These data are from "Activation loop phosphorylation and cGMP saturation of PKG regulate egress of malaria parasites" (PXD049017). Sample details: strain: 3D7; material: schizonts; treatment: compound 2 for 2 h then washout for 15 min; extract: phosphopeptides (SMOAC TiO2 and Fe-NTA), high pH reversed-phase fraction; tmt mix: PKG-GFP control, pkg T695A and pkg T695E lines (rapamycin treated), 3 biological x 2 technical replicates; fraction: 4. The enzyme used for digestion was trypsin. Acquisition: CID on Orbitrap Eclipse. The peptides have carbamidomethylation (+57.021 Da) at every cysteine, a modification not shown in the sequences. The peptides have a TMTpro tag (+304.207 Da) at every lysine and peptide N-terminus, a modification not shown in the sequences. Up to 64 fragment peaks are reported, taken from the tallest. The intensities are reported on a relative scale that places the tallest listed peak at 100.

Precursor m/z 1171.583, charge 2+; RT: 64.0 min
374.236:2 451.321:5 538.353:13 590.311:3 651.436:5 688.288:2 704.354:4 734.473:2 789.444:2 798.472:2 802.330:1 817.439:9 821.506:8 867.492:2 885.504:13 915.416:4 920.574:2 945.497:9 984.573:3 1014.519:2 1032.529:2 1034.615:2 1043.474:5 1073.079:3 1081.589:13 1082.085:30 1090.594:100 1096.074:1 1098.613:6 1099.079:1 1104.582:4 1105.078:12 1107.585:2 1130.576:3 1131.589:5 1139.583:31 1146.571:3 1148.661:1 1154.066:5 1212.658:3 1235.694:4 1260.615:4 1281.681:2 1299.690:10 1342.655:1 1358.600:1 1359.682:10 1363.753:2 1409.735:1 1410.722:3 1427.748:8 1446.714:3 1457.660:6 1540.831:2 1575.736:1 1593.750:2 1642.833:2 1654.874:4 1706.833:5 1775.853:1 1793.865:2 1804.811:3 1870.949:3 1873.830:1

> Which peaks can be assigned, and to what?
y1 +K (451.321) | y2 +S (538.353) | y3 +I (651.436) | y4 +M[Oxidation] (798.472) | y5 +S (885.504) | y6 +V (984.573) | y7 +N (1098.613) | y8 +N (1212.658) | y9 +S (1299.690) | y10 +Q (1427.748) | y11 +I (1540.831) | y12 +N (1654.874) | y14 +SE (1870.949) | b3 +S[Phospho]SE (688.288) | b4 +N (802.330) | b5 +I (915.416) | b6 +Q (1043.474) | b9 +SNN (1358.600) | b10 +V (1457.660) | b13 +SM[Oxidation]I (1804.811) | y4-64 (734.473) | y5-64 (821.506) | y5-18 (867.492) | y6-64 (920.574) | y7-64 (1034.615) | y7-17 (1081.589) | y8-64 (1148.661) | y9-64 (1235.694) | y9-18 (1281.681) | y10-64 (1363.753) | y10-18 (1409.735) | y10-17 (1410.722) | b3-98 (590.311) | b4-98 (704.354) | b5-98 (817.439) | b6-98 (945.497) | b7-98 (1032.529) | b8-98 (1146.571) | b9-98 (1260.615) | b10-98 (1359.682) | b11-98 (1446.714) | b12-98 (1593.750) | b13-98 (1706.833) | b14-98 (1793.865) | b14-18 (1873.830) | precursor-64(2+) (1139.583)

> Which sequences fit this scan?
S[Phospho]SENIQSNNVSM[Oxidation]ISK
Confidence in the match: 0.95